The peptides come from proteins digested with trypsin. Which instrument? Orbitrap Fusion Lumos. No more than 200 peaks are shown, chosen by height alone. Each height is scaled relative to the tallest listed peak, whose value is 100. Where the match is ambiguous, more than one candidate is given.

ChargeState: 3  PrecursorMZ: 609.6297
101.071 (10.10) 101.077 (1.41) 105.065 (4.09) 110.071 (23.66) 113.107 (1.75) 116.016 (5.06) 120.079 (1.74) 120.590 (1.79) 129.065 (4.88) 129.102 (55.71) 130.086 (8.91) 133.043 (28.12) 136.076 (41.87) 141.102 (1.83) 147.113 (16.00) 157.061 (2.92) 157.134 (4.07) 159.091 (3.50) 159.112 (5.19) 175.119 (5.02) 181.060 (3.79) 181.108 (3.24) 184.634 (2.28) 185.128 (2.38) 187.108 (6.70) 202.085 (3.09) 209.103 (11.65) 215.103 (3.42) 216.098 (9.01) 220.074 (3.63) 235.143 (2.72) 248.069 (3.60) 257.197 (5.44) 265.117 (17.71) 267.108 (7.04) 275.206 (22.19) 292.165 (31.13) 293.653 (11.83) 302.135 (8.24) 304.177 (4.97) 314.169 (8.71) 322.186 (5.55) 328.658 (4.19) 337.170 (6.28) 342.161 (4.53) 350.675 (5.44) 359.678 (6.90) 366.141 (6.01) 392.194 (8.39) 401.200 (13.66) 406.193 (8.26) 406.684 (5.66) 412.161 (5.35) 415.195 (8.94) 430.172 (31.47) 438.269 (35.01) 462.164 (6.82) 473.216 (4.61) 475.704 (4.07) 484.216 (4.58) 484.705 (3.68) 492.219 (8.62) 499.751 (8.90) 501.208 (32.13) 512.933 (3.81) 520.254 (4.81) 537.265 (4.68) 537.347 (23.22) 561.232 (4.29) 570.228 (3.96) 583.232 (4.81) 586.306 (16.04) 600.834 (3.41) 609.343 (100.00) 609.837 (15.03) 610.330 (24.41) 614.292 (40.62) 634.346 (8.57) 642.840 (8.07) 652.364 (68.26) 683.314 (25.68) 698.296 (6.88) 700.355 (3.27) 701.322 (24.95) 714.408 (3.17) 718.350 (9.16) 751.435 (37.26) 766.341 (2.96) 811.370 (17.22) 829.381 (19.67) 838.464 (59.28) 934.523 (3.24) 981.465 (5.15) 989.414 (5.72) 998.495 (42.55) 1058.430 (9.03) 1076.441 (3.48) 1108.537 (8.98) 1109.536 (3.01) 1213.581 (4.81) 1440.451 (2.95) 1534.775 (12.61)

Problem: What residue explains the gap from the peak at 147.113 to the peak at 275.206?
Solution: The gap equals 128.093 and corresponds to lysine (K), which has a residue mass of 128.095.

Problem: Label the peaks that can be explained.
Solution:
147.113: y1 +K
275.206: y2 +K
438.269: y3 +Y
652.364: y5 +DV
751.435: y6 +V
838.464: y7 +S
998.495: y8 +C[+57.0215]
499.751: y8++
1213.581: y10 +SQ
1534.775: y13 +HAL
430.172: b3 +YEH
501.208: b4 +A
614.292: b5 +L
701.322: b6 +S
829.381: b7 +Q
415.195: b7++
989.414: b8 +C[+57.0215]
1076.441: b9 +S
129.102: y1-H2O
130.086: y1-NH3
257.197: y2-H2O
981.465: y8-NH3
1108.537: y9-H2O
412.161: b3-H2O
683.314: b6-H2O
342.161: b6-H2O++
811.370: b7-H2O
406.193: b7-H2O++
406.684: b7-NH3++
1058.430: b9-H2O
265.117: a2
473.216: a4
157.134: int(AL-CO)
159.112: int(SV-CO)
181.108: int(HA-CO)
185.128: int(AL)
187.108: int(SV)
209.103: int(HA)
215.103: int(VD)
216.098: int(SQ)
220.074: int(C[+57.0215]S-CO)
248.069: int(C[+57.0215]S)
267.108: int(EH)
292.165: int(YK)
302.135: int(SVD)
314.169: int(VDV)
322.186: int(HAL)
401.200: int(SVDV)
462.164: int(C[+57.0215]SVD)
101.071: imm(Q)
110.071: imm(H)
133.043: imm(C(cam))
136.076: imm(Y)
1109.536: y9-H2O isotope

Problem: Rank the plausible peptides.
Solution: YEHALSQC[+57.0215]SVDVYKK
Certainty: 0.99

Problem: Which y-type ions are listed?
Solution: y1, y2, y3, y5, y6, y7, y8, y10 and y13.